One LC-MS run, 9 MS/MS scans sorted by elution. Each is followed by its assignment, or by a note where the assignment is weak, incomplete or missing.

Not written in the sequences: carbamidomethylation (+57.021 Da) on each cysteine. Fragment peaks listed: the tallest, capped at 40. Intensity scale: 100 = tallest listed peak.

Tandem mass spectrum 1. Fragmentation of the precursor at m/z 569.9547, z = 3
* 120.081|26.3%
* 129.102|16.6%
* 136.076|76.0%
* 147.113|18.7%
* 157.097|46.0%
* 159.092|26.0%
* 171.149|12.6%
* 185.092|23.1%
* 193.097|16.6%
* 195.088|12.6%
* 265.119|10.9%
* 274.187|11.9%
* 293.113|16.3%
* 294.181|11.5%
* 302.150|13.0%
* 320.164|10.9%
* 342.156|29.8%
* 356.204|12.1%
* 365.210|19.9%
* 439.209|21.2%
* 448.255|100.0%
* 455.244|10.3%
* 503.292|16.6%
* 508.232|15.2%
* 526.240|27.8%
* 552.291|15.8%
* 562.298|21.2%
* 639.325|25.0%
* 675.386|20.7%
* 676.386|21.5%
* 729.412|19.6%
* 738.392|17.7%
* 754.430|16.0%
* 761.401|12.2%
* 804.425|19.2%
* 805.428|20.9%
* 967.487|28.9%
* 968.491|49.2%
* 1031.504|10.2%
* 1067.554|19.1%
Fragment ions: {"129.102": "y1-H2O", "136.076": "imm(Y)", "147.113": "y1", "159.092": "imm(W)", "356.204": "y7-H2O++", "365.210": "y7++", "552.291": "b6-H2O", "729.412": "y7"}
Leading candidate: GGVWIGYEDPETAAIK with an M+2 precursor - weak, 60%

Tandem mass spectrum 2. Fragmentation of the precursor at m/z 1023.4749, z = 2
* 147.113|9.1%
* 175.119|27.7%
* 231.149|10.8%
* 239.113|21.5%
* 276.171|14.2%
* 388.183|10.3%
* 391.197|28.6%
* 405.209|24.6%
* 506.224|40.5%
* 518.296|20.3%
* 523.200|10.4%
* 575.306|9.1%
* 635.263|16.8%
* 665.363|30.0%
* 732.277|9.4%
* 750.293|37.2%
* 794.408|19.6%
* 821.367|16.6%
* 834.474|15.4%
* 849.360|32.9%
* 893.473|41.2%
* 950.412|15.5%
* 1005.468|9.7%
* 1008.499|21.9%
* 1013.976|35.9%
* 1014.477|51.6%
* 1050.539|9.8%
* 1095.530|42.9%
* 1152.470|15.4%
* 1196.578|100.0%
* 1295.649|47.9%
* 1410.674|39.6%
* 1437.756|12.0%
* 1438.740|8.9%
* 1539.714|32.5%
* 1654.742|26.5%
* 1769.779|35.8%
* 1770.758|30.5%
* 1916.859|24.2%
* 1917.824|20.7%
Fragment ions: {"175.119": "y1", "276.171": "b2", "388.183": "y3-NH3", "391.197": "b3", "405.209": "y3", "506.224": "b4", "518.296": "y4", "635.263": "b5", "665.363": "y5", "732.277": "b6-H2O", "750.293": "b6", "794.408": "y6", "821.367": "a7", "849.360": "b7", "893.473": "y7", "950.412": "b8", "1008.499": "y8", "1013.976": "parent-H2O++", "1014.477": "parent-H2O++ isotope", "1095.530": "y9", "1152.470": "b10", "1196.578": "y10", "1295.649": "y11", "1410.674": "y12", "1539.714": "y13", "1654.742": "y14", "1769.779": "y15"}
Leading candidate: KFDDEDVTSDVEFLTER with an M+1 precursor - very strong, 99%
Share of listed intensity explained: 81%
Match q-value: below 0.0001

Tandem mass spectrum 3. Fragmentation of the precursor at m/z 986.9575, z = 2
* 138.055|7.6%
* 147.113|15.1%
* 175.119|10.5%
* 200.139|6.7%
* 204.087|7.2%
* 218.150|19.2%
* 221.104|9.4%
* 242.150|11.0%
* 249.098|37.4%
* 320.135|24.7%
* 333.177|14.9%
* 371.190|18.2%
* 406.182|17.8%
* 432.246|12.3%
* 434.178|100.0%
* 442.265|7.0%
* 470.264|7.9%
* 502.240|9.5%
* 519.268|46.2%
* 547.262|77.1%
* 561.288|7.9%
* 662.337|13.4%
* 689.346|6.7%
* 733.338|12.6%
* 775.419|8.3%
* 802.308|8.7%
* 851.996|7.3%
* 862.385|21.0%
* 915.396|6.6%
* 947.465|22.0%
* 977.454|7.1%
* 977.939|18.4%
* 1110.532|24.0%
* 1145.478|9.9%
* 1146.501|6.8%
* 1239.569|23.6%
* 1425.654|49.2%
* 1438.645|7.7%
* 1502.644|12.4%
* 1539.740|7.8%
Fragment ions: {"147.113": "y1", "242.150": "b3", "371.190": "b4", "442.265": "a5", "470.264": "b5", "802.308": "y6", "915.396": "y7", "977.454": "parent-H2O++", "977.939": "parent-NH3++", "1145.478": "y9", "1438.645": "y12-CH4SO", "1502.644": "y12"}
Leading candidate: AGLEVTQQTEIDDFM(+15.99)MK with an M+1 precursor - weak, 50%; or AGLEVTQQTEIDDFMM(+15.99)K with an M+1 precursor - weak, 40%

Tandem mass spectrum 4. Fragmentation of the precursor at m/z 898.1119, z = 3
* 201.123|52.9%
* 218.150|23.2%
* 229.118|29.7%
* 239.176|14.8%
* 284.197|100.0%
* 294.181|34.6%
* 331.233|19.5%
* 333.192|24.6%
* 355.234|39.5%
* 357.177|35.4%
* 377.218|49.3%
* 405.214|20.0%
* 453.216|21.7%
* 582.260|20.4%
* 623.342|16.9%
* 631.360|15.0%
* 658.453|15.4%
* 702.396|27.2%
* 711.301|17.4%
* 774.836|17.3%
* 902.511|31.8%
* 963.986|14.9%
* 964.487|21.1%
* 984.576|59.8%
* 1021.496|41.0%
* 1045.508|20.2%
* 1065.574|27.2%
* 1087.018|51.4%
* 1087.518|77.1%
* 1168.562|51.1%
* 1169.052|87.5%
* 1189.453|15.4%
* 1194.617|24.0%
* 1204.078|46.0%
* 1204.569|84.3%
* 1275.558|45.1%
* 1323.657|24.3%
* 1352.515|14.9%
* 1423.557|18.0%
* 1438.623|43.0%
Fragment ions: {"201.123": "y2-NH3", "218.150": "y2", "284.197": "b3", "331.233": "y3", "355.234": "b4", "658.453": "y6", "963.986": "y17++", "964.487": "y17++ isotope", "984.576": "y9", "1021.496": "y18++", "1087.018": "y19++", "1087.518": "y19++ isotope", "1168.562": "y20++", "1204.078": "y21++"}
Leading candidate: GLIAYMDDECLRPGDPNDITLLAK with an M+2 precursor - strong, 90%
Share of listed intensity explained: 44%
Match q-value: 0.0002

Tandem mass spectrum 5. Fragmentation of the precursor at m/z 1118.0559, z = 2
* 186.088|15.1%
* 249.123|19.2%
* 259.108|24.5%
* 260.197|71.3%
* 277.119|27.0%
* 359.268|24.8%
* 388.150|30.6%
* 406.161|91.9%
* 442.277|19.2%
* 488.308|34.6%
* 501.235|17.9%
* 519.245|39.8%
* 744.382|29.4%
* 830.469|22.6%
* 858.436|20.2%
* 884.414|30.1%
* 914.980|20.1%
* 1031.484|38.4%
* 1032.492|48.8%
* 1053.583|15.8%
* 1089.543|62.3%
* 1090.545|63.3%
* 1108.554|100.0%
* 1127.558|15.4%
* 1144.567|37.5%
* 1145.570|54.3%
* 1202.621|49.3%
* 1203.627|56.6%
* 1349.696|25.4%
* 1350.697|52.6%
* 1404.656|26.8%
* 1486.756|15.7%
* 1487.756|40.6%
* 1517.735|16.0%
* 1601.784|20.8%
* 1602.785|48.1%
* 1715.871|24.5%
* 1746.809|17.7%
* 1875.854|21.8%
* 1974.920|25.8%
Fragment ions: {"249.123": "a2", "259.108": "b2-H2O", "260.197": "y2", "277.119": "b2", "359.268": "y3", "388.150": "b3-H2O", "406.161": "b3", "488.308": "y4", "501.235": "b4-H2O", "519.245": "b4", "830.469": "y7", "884.414": "b7", "1031.484": "b8", "1032.492": "b8 isotope", "1089.543": "y10", "1090.545": "y10 isotope", "1144.567": "b9", "1145.570": "b9 isotope", "1202.621": "y11", "1203.627": "y11 isotope", "1349.696": "y12", "1350.697": "y12 isotope", "1486.756": "y13", "1487.756": "y13 isotope", "1601.784": "y14", "1602.785": "y14 isotope"}
Leading candidate: EFEIIDHFIGSDLNDEVLK with an M+2 precursor - strong, 95%
Share of listed intensity explained: 74%
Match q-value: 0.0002

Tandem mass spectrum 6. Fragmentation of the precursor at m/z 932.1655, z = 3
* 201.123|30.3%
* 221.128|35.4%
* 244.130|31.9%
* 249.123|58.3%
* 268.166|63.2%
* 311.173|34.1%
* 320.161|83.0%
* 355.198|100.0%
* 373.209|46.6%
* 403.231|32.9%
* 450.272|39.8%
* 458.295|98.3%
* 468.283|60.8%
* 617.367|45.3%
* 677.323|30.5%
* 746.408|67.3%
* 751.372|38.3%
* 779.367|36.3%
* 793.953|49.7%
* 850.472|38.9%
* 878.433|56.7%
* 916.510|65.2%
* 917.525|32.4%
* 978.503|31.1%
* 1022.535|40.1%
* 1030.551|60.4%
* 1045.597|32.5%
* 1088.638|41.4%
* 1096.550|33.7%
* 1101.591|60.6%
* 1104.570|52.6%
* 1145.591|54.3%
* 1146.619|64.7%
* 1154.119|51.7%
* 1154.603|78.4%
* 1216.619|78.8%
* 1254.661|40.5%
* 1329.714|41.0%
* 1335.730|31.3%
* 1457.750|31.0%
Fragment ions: {"201.123": "int(IS)", "268.166": "b3-H2O", "355.198": "b4-H2O", "373.209": "b4", "403.231": "y3", "468.283": "b5-H2O", "617.367": "y5", "746.408": "y6", "916.510": "y8", "1030.551": "y9", "1101.591": "y10", "1104.570": "y20++", "1145.591": "y21-NH3++", "1216.619": "y11", "1329.714": "y12", "1335.730": "b13", "1457.750": "y13"}
Leading candidate: ATISIVGNTLHEVQIDANGLETIIDR with an M+2 precursor - strong, 90%
Share of listed intensity explained: 46%
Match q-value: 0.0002

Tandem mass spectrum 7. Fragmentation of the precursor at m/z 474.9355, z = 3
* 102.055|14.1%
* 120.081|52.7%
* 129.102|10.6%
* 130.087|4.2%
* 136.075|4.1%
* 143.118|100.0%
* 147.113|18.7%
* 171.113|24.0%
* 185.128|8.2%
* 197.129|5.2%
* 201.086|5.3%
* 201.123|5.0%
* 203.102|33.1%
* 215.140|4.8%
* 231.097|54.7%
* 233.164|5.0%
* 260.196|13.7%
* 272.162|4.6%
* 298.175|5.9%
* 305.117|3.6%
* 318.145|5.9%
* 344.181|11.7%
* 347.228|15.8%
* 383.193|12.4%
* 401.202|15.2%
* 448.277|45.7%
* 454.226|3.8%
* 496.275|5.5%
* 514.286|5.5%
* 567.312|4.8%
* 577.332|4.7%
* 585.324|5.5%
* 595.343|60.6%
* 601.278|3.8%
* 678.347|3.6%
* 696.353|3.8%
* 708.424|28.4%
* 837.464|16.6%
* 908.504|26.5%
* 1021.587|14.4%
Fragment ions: {"102.055": "imm(E)", "120.081": "imm(F)", "129.102": "y1-H2O", "130.087": "y1-NH3", "143.118": "a2", "147.113": "y1", "171.113": "b2", "185.128": "int(IA)", "197.129": "int(IT-H2O)", "201.086": "int(AE)", "201.123": "int(SI)", "203.102": "int(TE-CO)", "215.140": "int(IT)", "231.097": "int(TE)", "260.196": "y2", "272.162": "b3", "298.175": "y5++", "344.181": "int(ITE)", "347.228": "y3", "383.193": "b4-H2O", "401.202": "b4", "448.277": "y4", "496.275": "b5-H2O", "514.286": "b5", "567.312": "b6-H2O", "577.332": "y5-H2O", "585.324": "b6", "595.343": "y5", "696.353": "b7-H2O", "708.424": "y6", "837.464": "y7", "908.504": "y8", "1021.587": "y9"}
Leading candidate: GITEIAELFTSIK with an M+1 precursor - very strong, 99%
Share of listed intensity explained: 96%
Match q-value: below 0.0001

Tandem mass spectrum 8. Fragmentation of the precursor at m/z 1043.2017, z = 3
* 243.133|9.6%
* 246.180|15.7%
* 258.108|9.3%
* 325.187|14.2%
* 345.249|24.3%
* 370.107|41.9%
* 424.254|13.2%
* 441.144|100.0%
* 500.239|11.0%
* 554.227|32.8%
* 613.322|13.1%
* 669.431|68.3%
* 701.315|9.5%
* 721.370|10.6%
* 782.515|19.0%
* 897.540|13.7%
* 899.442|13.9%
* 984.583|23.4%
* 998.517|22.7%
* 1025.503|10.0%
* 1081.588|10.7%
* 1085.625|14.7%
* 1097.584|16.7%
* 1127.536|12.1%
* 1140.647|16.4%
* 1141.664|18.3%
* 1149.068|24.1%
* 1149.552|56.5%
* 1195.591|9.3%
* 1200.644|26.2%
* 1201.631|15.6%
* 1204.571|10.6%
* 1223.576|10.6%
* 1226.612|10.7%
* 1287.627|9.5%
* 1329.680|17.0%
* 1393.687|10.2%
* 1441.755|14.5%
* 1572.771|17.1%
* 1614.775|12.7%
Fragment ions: {"243.133": "b2", "246.180": "y2", "258.108": "int(QE)", "325.187": "int(LPN)", "345.249": "y3", "424.254": "int(PNIV)", "500.239": "b5", "613.322": "b6", "669.431": "y6", "782.515": "y7", "897.540": "y8", "899.442": "b9", "984.583": "y9", "998.517": "b10", "1085.625": "y10", "1097.584": "b11", "1200.644": "y11", "1329.680": "y12", "1441.755": "b14", "1572.771": "y14"}
Leading candidate: LEGEALSAQVVMNVIDQEDTSDLPNIVVK with an M+1 precursor - very strong, 99%
Share of listed intensity explained: 47%
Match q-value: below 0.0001

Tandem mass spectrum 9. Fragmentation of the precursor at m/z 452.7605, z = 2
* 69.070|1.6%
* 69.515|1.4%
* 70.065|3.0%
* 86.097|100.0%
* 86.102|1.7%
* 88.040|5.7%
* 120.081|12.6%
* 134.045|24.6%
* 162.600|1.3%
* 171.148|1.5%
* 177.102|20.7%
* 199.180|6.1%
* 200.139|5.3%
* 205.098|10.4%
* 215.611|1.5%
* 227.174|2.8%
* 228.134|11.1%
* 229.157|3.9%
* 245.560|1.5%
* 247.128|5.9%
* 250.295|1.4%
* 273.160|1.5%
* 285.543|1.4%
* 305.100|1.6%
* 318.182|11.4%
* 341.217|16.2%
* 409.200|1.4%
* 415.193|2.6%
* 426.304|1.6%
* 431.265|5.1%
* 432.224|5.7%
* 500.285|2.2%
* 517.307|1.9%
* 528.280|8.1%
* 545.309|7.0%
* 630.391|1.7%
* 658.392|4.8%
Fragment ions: {"86.097": "imm(L/I)", "88.040": "imm(D)", "120.081": "imm(F)", "134.045": "y1", "177.102": "a2", "199.180": "int(LI-CO)", "200.139": "int(IN-CO)", "205.098": "b2", "227.174": "int(LI)", "228.134": "int(IN)", "247.128": "y2", "318.182": "b3", "341.217": "int(LIN)", "431.265": "b4", "528.280": "b5-NH3", "545.309": "b5", "658.392": "b6"}
Leading candidate: GFLINLID - very strong, 99%
Error: -0.1 ppm
Share of listed intensity explained: 86%
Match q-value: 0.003

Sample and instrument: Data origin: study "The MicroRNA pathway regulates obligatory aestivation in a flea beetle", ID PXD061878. The sample is from Psylliodes chrysocephalus. Enzymatic digestion was performed using trypsin. MS2 spectra: HCD, acquired on Q Exactive.